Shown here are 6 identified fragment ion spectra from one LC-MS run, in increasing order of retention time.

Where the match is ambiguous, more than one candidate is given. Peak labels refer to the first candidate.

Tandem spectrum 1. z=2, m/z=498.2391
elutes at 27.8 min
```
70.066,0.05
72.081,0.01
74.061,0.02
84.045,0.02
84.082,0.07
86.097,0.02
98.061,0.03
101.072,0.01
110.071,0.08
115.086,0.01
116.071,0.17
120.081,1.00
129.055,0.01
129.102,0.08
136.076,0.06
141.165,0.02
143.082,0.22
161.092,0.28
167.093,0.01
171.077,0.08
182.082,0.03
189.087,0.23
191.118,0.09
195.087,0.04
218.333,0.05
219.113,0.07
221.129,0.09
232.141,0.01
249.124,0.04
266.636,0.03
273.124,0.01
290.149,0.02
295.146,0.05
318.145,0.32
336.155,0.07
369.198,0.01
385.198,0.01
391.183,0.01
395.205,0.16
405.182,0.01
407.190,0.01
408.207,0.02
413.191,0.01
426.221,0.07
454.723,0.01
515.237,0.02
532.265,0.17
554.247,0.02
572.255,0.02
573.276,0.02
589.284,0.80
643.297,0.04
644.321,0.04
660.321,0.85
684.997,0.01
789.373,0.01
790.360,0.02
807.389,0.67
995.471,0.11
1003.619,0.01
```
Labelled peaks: [(182.082, "y1+ +Y"), (395.205, "y3+ +GR"), (532.265, "y4+ +H"), (266.636, "y4++"), (589.284, "y5+ +G"), (295.146, "y5++"), (660.321, "y6+ +A"), (807.389, "y7+ +F"), (454.723, "y8++ +T"), (189.087, "b2+ +ST"), (336.155, "b3+ +F"), (407.190, "b4+ +A"), (515.237, "y4-NH3+"), (572.255, "y5-NH3+"), (643.297, "y6-NH3+"), (790.360, "y7-NH3+"), (171.077, "b2-H2O+"), (318.145, "b3-H2O+"), (161.092, "a2+"), (995.471, "p+"), (167.093, "int(GH-CO)"), (191.118, "int(FA-CO)"), (195.087, "int(GH)"), (219.113, "int(FA)"), (221.129, "int(TF-CO)"), (249.124, "int(TF)"), (413.191, "int(FAGH)"), (74.061, "T immonium"), (110.071, "H immonium"), (120.081, "F immonium"), (136.076, "Y immonium")]
Best candidate: STFAGHGRY
Estimated probability: 99%
Monoisotopic mass: 994.4621 Da; Cleavages seen: 7 of 8

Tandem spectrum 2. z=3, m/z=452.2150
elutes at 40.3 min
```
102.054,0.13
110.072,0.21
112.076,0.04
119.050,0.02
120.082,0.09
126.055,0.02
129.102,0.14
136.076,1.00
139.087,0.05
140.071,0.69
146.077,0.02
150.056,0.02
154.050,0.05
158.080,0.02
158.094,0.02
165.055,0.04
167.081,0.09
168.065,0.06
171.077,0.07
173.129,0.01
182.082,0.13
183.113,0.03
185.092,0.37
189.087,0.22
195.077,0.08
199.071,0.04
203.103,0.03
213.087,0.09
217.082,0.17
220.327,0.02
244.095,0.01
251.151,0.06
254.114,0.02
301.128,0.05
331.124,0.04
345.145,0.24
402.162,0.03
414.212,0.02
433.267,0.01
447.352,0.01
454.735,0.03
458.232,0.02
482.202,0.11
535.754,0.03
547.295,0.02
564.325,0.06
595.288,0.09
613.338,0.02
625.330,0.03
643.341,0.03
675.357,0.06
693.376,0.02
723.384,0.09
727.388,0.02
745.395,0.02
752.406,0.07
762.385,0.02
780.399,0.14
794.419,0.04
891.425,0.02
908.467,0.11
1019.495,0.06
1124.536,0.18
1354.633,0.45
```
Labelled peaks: [(182.082, "y1+ +Y"), (345.145, "y2+ +Y"), (482.202, "y3+ +H"), (595.288, "y4+ +L"), (723.384, "y5+ +K"), (794.419, "y6+ +A"), (908.467, "y7+ +N"), (454.735, "y7++"), (1124.536, "y9+ +SE"), (1019.495, "y8-H2O+"), (213.087, "b2-H2O+"), (102.054, "a1+"), (203.103, "a2+"), (1354.633, "p+"), (171.077, "int(TS-H2O)"), (189.087, "int(TS)"), (199.071, "int(SE-H2O)"), (217.082, "int(SE)"), (244.095, "int(EN)"), (251.151, "int(LH)"), (301.128, "int(HY)"), (331.124, "int(SEN)"), (402.162, "int(SENA)"), (414.212, "int(LHY)"), (110.072, "H immonium"), (136.076, "Y immonium")]
Best candidate: ETSENAKLHYY
Estimated probability: 99%
Monoisotopic mass: 1353.6201 Da; Cleavages seen: 8 of 10

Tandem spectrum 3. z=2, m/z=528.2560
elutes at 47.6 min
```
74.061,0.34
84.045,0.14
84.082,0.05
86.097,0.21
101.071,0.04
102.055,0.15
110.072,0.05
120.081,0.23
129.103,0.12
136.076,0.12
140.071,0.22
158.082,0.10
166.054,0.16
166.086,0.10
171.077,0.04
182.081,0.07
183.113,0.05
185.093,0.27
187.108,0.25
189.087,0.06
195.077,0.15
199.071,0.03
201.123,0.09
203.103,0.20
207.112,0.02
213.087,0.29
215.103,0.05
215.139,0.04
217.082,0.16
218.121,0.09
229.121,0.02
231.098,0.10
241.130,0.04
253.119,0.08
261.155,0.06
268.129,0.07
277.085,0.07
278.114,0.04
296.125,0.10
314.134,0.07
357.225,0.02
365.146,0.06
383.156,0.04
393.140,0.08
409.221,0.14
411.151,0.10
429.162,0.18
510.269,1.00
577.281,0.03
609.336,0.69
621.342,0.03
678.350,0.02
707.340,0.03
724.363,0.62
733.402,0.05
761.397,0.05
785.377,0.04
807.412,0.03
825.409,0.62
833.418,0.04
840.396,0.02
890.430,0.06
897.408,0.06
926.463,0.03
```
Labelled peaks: [(166.086, "y1+ +F"), (253.119, "y2+ +S"), (409.221, "y3+ +R"), (510.269, "y4+ +T"), (609.336, "y5+ +V"), (724.363, "y6+ +D"), (825.409, "y7+ +T"), (926.463, "y8+ +T"), (231.098, "b2+ +ET"), (890.430, "b8+"), (707.340, "y6-NH3+"), (807.412, "y7-H2O+"), (213.087, "b2-H2O+"), (314.134, "b3-H2O+"), (429.162, "b4-H2O+"), (785.377, "b7-H2O+"), (102.055, "a1+"), (203.103, "a2+"), (183.113, "int(VT-H2O)"), (187.108, "int(DV-CO)"), (189.087, "int(TD-CO)"), (199.071, "int(TD-H2O)"), (201.123, "int(VT)"), (215.103, "int(DV)"), (217.082, "int(TD)"), (357.225, "int(VTR)"), (74.061, "T immonium"), (84.045, "E-H2O immonium"), (120.081, "F immonium")]
Best candidate: ETTDVTRSF
Estimated probability: 99%
Monoisotopic mass: 1054.4931 Da; Cleavages seen: 8 of 8

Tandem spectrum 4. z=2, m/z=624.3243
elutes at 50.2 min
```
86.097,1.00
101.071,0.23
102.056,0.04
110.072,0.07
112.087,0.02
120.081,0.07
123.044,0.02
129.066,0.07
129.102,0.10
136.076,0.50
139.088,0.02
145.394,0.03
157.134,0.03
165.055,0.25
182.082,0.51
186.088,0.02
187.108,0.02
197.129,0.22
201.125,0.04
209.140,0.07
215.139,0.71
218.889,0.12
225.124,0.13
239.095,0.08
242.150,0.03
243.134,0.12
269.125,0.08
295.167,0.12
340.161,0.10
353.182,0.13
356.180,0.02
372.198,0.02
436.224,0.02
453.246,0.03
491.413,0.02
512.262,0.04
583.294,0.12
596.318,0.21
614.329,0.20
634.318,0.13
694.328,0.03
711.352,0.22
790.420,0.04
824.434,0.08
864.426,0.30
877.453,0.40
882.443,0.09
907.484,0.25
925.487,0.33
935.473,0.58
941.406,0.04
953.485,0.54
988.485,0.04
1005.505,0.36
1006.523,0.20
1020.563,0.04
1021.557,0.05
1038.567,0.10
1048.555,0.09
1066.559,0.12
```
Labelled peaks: [(182.082, "y1+ +Y"), (295.167, "y2+ +L"), (634.318, "y6+"), (790.420, "y7+ +R"), (877.453, "y8+ +S"), (1005.505, "y9+ +Q"), (243.134, "b2+ +EI"), (614.329, "b5+ +QSR"), (882.443, "b8+ +PGN"), (953.485, "b9+ +A"), (1066.559, "b10+ +L"), (988.485, "y9-NH3+"), (225.124, "b2-H2O+"), (353.182, "b3-H2O+"), (596.318, "b5-H2O+"), (864.426, "b8-H2O+"), (935.473, "b9-H2O+"), (1048.555, "b10-H2O+"), (102.056, "a1+"), (215.139, "a2+"), (925.487, "a9+"), (1038.567, "a10+"), (186.088, "int(NA)"), (242.150, "int(IQ)"), (269.125, "int(PGN)"), (340.161, "int(PGNA)"), (372.198, "int(QSR)"), (453.246, "int(PGNAL)"), (86.097, "L/I immonium"), (101.071, "Q immonium"), (112.087, "R-NH3 immonium"), (136.076, "Y immonium")]
Best candidate: EIQSRPGNALY
Estimated probability: 99%
Monoisotopic mass: 1246.6306 Da; Cleavages seen: 7 of 10

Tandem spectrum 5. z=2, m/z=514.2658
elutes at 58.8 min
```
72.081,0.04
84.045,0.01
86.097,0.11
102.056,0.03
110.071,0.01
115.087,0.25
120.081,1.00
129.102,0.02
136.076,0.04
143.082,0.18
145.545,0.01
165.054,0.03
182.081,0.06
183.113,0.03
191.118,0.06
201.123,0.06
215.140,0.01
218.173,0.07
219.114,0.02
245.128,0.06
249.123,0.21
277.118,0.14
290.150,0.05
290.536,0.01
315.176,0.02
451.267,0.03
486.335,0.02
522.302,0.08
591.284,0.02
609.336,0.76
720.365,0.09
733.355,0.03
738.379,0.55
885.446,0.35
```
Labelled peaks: [(182.081, "y1+ +Y"), (451.267, "y3+ +RI"), (522.302, "y4+ +A"), (609.336, "y5+ +S"), (738.379, "y6+ +E"), (885.446, "y7+ +F"), (143.082, "b2+ +AA"), (290.150, "b3+ +F"), (720.365, "y6-H2O+"), (115.087, "a2+"), (191.118, "int(AF-CO)"), (219.114, "int(AF)"), (249.123, "int(FE-CO)"), (277.118, "int(FE)"), (315.176, "int(SAR)"), (84.045, "E-H2O immonium"), (86.097, "L/I immonium"), (102.056, "E immonium"), (120.081, "F immonium"), (136.076, "Y immonium")]
Best candidate: AAFESARIY
Estimated probability: 99%
Monoisotopic mass: 1026.5134 Da; Cleavages seen: 6 of 8

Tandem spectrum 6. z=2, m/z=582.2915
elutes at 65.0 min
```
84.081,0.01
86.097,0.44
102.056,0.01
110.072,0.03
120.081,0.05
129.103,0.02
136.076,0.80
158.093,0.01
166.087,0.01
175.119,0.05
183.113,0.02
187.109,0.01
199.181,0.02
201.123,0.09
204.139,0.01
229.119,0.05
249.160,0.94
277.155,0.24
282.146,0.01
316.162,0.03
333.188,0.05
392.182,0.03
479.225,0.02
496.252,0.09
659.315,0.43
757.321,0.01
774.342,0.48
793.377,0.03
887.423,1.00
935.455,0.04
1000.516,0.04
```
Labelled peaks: [(175.119, "y1+ +R"), (333.188, "y3+ +GT"), (496.252, "y4+ +Y"), (659.315, "y5+ +Y"), (774.342, "y6+ +D"), (887.423, "y7+ +I"), (1000.516, "y8+ +I"), (277.155, "b2+ +YI"), (158.093, "y1-NH3+"), (316.162, "y3-NH3+"), (479.225, "y4-NH3+"), (757.321, "y6-NH3+"), (249.160, "a2+"), (201.123, "int(ID-CO)"), (229.119, "int(ID)"), (392.182, "int(IDY)"), (86.097, "L/I immonium"), (136.076, "Y immonium")]
Best candidate: YIIDYYGTR
Estimated probability: 99%
Monoisotopic mass: 1162.5659 Da; Cleavages seen: 7 of 8

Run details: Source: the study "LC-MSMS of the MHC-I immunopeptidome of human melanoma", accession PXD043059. The sample is from Homo sapiens. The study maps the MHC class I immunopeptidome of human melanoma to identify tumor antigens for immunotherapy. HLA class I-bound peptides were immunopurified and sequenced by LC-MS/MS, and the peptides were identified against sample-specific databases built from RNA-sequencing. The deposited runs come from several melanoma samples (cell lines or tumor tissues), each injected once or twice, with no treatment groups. Sample conditions: extract: MHC class I immunoprecipitated peptides. Enzyme field: none; sample not digested. Recorded on orbitrap.